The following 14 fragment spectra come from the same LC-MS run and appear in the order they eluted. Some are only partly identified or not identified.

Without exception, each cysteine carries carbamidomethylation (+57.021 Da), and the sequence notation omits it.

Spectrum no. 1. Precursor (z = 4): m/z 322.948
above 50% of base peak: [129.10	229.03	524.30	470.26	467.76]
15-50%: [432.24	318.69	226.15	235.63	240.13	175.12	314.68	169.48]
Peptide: KLLAHQKPPKE
Probability: 90%
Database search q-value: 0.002
Source protein: ATP-dependent 6-phosphofructokinase, liver type (PFKL, P17858)
Protein positions: 386-396
Organism: Homo sapiens
Precursor neutral mass: 1287.763 Da
Fragment matches: y(4) = 470.26, y(4)^2 = 235.63, y(7)^2 +HQK = 432.24, y(8)^2 +A = 467.76, y(9)^2 +L = 524.30, prec-NH3^4 = 318.69, int. KP = 226.15

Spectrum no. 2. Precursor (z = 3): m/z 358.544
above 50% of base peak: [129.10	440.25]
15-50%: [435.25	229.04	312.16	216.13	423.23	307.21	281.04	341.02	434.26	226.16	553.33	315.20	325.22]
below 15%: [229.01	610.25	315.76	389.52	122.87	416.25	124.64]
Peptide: KPVDLSKVTS
Probability: 99%
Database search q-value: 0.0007
Source protein: Microtubule-associated protein tau (MAPT, P10636)
Protein positions: 628-637
Organism: Homo sapiens
Precursor neutral mass: 1072.610 Da
Fragment matches: y(4) = 434.26, b(2) +KP = 226.16, b(3) +V = 325.22, b(4) +D = 440.25, b(5) +L = 553.33, y(4)-H2O = 416.25, b(3)-H2O = 307.21, b(4)-NH3 = 423.23, int. PVD = 312.16, int. SKV = 315.20

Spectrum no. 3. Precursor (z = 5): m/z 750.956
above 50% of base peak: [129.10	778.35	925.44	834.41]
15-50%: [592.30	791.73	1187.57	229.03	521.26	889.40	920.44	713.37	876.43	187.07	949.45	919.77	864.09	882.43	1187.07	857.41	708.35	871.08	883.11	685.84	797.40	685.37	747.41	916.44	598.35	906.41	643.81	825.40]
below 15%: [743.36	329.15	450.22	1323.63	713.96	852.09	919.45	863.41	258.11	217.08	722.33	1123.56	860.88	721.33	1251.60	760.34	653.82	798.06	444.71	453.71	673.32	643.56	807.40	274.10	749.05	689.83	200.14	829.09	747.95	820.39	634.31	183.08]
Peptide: KLAGLDINKTEGEEDAQRSSTEQSGEAQGEAAKSES
Probability: 90%
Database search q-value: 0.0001
Source protein: cAMP-dependent protein kinase inhibitor alpha (PKIA, P61925)
Protein positions: 41-76
Organism: Homo sapiens
Precursor neutral mass: 3749.744 Da
Fragment matches: y(4) = 450.22, y(5) +A = 521.26, y(6) +A = 592.30, y(7) +E = 721.33, y(8) +G = 778.35, y(9) +Q = 906.41, y(9)^2 = 453.71, b(6) = 598.35, b(13)^2 = 685.37, b(15)^2 +ED = 807.40, b(22)^2 = 1187.07, b(22)^3 = 791.73, b(23)^3 +Q = 834.41, b(24)^3 +S = 863.41, b(25)^3 +G = 882.43, b(26)^3 +E = 925.44, y(2)-H2O = 217.08, y(8)-H2O = 760.34, y(9)-NH3 = 889.40, y(9)-H2O^2 = 444.71, int. GEA = 258.11, int. SGE = 274.10, int. EAQ = 329.15, b(22)^2 M+1 = 1187.57

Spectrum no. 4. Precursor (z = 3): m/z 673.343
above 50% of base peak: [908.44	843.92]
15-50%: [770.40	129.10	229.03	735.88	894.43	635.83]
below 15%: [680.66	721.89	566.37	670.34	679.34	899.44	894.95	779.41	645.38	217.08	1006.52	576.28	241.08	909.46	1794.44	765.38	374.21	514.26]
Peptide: KRRQLEESQDSLSEELA
Probability: 90%
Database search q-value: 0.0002
Source protein: Kinesin heavy chain isoform 5C (KIF5C, O60282)
Protein positions: 653-669
Organism: Homo sapiens
Precursor neutral mass: 2017.007 Da
Fragment matches: b(10)^2 = 635.83, b(11)^2 +S = 679.34, b(12)^2 +L = 735.88, b(13)^2 +S = 779.41, b(14)^2 +E = 843.92, b(15)^2 +E = 908.44, b(11)-H2O^2 = 670.34, b(13)-H2O^2 = 770.40, b(15)-H2O^2 = 899.44, int. ES = 217.08

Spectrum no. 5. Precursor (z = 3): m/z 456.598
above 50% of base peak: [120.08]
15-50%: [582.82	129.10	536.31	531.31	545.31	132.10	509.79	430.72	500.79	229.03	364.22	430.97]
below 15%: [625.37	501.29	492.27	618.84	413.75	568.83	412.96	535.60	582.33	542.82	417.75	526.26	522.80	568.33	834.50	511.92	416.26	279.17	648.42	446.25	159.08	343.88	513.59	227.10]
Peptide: KILRHEGPSAFL
Probability: 90%
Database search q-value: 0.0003
Source protein: Mitochondrial glutamate carrier 1 (SLC25A22, Q9H936)
Protein positions: 274-285
Organism: Homo sapiens
Precursor neutral mass: 1366.772 Da
Fragment matches: y(1) +L = 132.10, y(2) +F = 279.17, b(5) = 648.42, b(7) +EG = 834.50, b(7)^2 = 417.75, b(9)^2 +PS = 509.79, b(10)^2 +A = 545.31, b(11)^2 +F = 618.84, b(9)-H2O^2 = 500.79, b(10)-H2O^2 = 536.31, immonium F = 120.08

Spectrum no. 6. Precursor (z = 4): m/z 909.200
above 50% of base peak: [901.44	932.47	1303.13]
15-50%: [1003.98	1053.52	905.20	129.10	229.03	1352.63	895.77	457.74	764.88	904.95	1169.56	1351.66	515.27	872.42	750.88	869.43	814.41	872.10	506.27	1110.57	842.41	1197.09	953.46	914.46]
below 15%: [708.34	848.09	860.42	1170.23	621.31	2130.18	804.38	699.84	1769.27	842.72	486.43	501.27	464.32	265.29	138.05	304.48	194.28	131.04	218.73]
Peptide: KGGSGGKTTGTPPDSSLVTYELHSRPEQDKFSQAA
Probability: 60%
Precursor neutral mass: 3632.771 Da
Fragment matches: y(16)^2 = 953.46, y(17)^2 +T = 1003.98, y(18)^2 +V = 1053.52, y(21)^2 +SSL = 1197.09, y(23)^2 +PD = 1303.13, y(24)^2 +P = 1351.66, y(24)^3 = 901.44, b(11) = 932.47, b(12)^2 +P = 515.27, b(14)^2 +PD = 621.31, b(16)^2 +SS = 708.34, b(17)^2 +L = 764.88, b(18)^2 +V = 814.41, b(11)-H2O = 914.46, b(11)-H2O^2 = 457.74, b(12)-H2O^2 = 506.27, b(16)-NH3^2 = 699.84, prec-NH3^4 = 904.95, prec-NH3^4 M+1 = 905.20

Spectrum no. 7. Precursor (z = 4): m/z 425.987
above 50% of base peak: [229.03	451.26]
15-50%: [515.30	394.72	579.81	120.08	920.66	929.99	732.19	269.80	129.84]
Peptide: KTALEEQLSRLQRE
Probability: 90%
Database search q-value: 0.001
Source protein: Unconventional myosin-XVIIIa (MYO18A, Q92614)
Protein positions: 1727-1740
Organism: Homo sapiens
Precursor neutral mass: 1699.919 Da
Fragment matches: y(6)^2 = 394.72, y(7)^2 +L = 451.26, y(8)^2 +Q = 515.30, y(9)^2 +E = 579.81

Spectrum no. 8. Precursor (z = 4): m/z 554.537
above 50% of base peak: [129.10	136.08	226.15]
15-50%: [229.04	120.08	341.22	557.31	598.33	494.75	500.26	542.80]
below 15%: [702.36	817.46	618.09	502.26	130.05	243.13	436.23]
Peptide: KKNEELEQLYQDQEVPKP
Probability: 90%
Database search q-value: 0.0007
Source protein: Pyridoxine-5'-phosphate oxidase (PNPO, Q9NVS9)
Protein positions: 186-203
Organism: Homo sapiens
Precursor neutral mass: 2214.119 Da
Fragment matches: y(3) +PKP = 341.22, b(2)^2 +KK = 129.10, b(7)^2 = 436.23, b(8)^2 +Q = 500.26, b(11)^2 +LYQ = 702.36, y(2)-H2O = 226.15, immonium Y = 136.08

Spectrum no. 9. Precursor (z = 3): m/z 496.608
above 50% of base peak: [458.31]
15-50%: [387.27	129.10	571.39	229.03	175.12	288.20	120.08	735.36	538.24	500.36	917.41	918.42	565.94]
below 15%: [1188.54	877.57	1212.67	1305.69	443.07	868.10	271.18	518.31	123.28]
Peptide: KESSIENEIAVLR
Probability: 90%
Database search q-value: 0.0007
Source protein: Calcium/calmodulin-dependent protein kinase type 1D (CAMK1D, Q8IU85)
Protein positions: 62-74
Organism: Homo sapiens
Precursor neutral mass: 1486.802 Da
Fragment matches: y(1) +R = 175.12, y(2) +L = 288.20, y(3) +V = 387.27, y(4) +A = 458.31, y(5) +I = 571.39, b(8) = 917.41, y(2)-NH3 = 271.18

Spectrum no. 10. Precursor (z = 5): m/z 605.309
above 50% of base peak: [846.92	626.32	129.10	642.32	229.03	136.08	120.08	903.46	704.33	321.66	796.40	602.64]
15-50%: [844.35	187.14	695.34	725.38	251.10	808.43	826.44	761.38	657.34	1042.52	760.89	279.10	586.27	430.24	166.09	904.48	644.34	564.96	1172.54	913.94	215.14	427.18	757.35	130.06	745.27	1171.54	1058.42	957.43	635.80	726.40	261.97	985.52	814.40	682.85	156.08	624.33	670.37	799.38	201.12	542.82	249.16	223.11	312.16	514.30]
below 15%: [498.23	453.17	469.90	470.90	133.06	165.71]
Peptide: KAPVDDVTLDYLTALHVAAHCGHYRVT
Probability: 90%
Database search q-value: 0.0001
Source protein: Ankyrin-2 (ANK2, Q01484)
Protein positions: 355-381
Organism: Homo sapiens
Precursor neutral mass: 3021.509 Da
Fragment matches: y(10) = 1171.54, y(10)^2 = 586.27, y(11)^2 +V = 635.80, y(12)^2 +H = 704.33, y(12)^3 = 469.90, y(13)^2 +L = 760.89, y(14)^2 +A = 796.40, y(15)^2 +T = 846.92, y(15)^3 = 564.96, y(16)^2 +L = 903.46, y(16)^3 = 602.64, y(18)^2 +DY = 1042.52, y(18)^3 = 695.34, b(6) = 626.32, b(7) +V = 725.38, b(8) +T = 826.44, b(15)^2 = 808.43, y(2)-H2O = 201.12, y(5)-H2O = 657.34, int. TL-CO = 187.14, int. TL = 215.14, int. DY-CO = 251.10, int. DY = 279.10, int. PVD = 312.16, int. PVDD = 427.18, immonium Y = 136.08, y(10) M+1 = 1172.54

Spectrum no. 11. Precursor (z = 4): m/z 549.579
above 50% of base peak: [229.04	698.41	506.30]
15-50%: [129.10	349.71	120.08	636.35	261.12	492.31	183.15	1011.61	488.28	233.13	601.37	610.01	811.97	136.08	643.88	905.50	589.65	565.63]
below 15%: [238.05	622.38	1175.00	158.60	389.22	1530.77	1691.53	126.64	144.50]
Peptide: KTRIAEVGGVPYLLPLVNQK
Probability: 90%
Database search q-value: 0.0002
Source protein: Ester hydrolase C11orf54 (C11orf54, Q9H0W9)
Protein positions: 56-75
Organism: Homo sapiens
Precursor neutral mass: 2194.287 Da
Fragment matches: y(3) +NQK = 389.22, y(4) +V = 488.28, y(5) +L = 601.37, y(6) +P = 698.41, y(6)^2 = 349.71, b(10) = 1011.61, b(10)^2 = 506.30, b(12)^2 +PY = 636.35, y(1)-H2O = 129.10, immonium Y = 136.08

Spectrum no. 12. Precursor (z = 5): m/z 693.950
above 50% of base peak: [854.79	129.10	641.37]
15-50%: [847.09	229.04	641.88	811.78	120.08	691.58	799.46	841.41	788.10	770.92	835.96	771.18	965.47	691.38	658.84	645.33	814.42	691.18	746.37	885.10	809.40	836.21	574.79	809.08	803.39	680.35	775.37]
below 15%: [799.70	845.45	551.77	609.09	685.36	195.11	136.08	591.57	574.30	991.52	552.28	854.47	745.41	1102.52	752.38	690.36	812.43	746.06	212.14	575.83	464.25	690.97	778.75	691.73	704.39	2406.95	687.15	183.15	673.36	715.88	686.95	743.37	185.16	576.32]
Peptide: KKEPMEALNTAQGARDFIYSLHSTERSCLL
Probability: 90%
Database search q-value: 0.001
Source protein: Transmembrane protein 65 (TMEM65, Q6PI78)
Protein positions: 59-88
Organism: Homo sapiens
Precursor neutral mass: 3464.714 Da
Fragment matches: y(8) = 965.47, y(9) +H = 1102.52, y(9)^2 = 551.77, y(20)^3 = 775.37, y(21)^3 +T = 809.08, y(22)^3 +N = 847.09, b(2)^2 +KK = 129.10, b(6) = 743.37, b(7) +A = 814.42, b(8)^2 +L = 464.25, prec-H2O^5 = 690.36, immonium F = 120.08, immonium Y = 136.08

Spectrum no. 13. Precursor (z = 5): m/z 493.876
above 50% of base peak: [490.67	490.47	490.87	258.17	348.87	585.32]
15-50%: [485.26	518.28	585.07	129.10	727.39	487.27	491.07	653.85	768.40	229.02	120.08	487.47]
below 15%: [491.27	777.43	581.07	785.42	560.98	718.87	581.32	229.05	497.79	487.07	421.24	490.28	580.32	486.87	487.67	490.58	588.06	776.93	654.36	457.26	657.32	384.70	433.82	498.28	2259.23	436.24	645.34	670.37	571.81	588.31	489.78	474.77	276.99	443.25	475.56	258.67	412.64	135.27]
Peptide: KTRANVDKVFFDLMREIRAR
Probability: 90%
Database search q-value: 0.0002
Source protein: Ras-related protein Ral-A (RALA, P11233)
Protein positions: 159-178
Organism: Homo sapiens
Precursor neutral mass: 2464.344 Da
Fragment matches: y(4)^2 = 258.17, y(8)^3 = 348.87, y(9)^2 +D = 580.32, y(11)^2 +FF = 727.39, y(11)^3 = 485.26, y(12)^2 +V = 776.93, y(12)^3 = 518.28, y(13)^3 +K = 560.98, y(16)^3 +NVD = 670.37, b(7) = 785.42, b(8)^2 +K = 457.26, b(11)^2 +VFF = 653.85, b(11)^3 = 436.24, y(11)-NH3^2 = 718.87, b(7)-NH3 = 768.40, b(7)-NH3^2 = 384.70, b(9)-H2O^2 = 497.79, b(9)-NH3^2 = 498.28, b(10)-NH3^2 = 571.81, b(11)-NH3^2 = 645.34, prec-H2O^5 = 490.28, prec-NH3^5 = 490.47, immonium F = 120.08, prec-NH3^5 M+1 = 490.67, prec-NH3^5 M+2 = 490.87, prec-NH3^5 M+3 = 491.07, y(12)^2 M+1 = 777.43

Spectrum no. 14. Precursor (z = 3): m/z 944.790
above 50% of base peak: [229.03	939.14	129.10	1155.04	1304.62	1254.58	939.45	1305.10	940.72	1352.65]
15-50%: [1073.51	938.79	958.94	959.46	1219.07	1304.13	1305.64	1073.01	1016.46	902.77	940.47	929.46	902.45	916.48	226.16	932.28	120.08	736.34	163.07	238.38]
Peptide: KPVAEYIDQQFEQYFRDESGLNR
Probability: 90%
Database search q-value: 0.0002
Source protein: Septin-4 (SEPTIN4, O43236)
Protein positions: 223-245
Organism: Homo sapiens
Precursor neutral mass: 2831.348 Da
Fragment matches: y(15)^2 = 958.94, y(16)^2 +D = 1016.46, y(17)^2 +I = 1073.01, y(19)^2 +EY = 1219.07, y(20)^2 +A = 1254.58, y(21)^2 +V = 1304.13, y(22)^2 +P = 1352.65, b(2) +KP = 226.16, b(8) = 916.48, prec-H2O^3 = 938.79, immonium F = 120.08, prec-H2O^3 M+1 = 939.14, y(17)^2 M+1 = 1073.51

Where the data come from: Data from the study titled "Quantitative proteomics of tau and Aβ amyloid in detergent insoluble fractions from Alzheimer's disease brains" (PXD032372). Taxon: Homo sapiens. The sample: material: frontal cortex; clinical group: Alzheimer's disease. The digestion used Lys-N. Recorded with HCD fragmentation (instrument: Orbitrap Eclipse).